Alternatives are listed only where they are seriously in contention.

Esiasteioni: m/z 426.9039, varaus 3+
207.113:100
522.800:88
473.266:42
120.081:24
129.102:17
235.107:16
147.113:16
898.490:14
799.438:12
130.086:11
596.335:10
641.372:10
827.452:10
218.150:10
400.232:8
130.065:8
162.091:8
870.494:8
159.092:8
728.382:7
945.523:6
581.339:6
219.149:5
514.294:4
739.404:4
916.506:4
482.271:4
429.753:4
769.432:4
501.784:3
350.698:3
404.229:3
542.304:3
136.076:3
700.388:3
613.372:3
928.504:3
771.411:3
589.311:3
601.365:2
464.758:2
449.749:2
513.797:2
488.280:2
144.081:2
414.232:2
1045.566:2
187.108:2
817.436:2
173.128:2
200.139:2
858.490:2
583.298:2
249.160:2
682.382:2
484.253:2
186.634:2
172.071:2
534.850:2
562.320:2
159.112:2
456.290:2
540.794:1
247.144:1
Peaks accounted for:
120.081,F immonium
129.102,y1-H2O
130.086,y1-NH3
147.113,y1
159.092,W immonium
159.112,internal VS-CO
187.108,internal VS
200.139,y2-H2O
207.113,a2
218.150,y2
219.149,internal FV-CO
235.107,b2
247.144,internal FV
404.229,y3
429.753,y7²⁺
456.290,internal VSLR
464.758,y8-NH3²⁺
473.266,y8²⁺
513.797,y9-H2O²⁺
522.800,y9²⁺
589.311,y5
596.335,y10²⁺
728.382,y6-NH3
858.490,y7
928.504,y8-NH3
945.523,y8
Match: SFVSLRGQWAK [very strong, 99%]
Calculated mass: 1277.6881 Da
Mass error: +1.4 ppm
Intensity explained: 71%
Bonds covered: 8 of 10
Organism: Akkermansia muciniphila
Stretches of unproven order: L5-R6, G7-Q8

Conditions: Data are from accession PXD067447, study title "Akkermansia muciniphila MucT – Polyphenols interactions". This one is from Akkermansia muciniphila ATCC BAA-835. Protein digestion was performed with trypsin. Mass spectrometer: Orbitrap Exploris 480. Fragmentation method: HCD.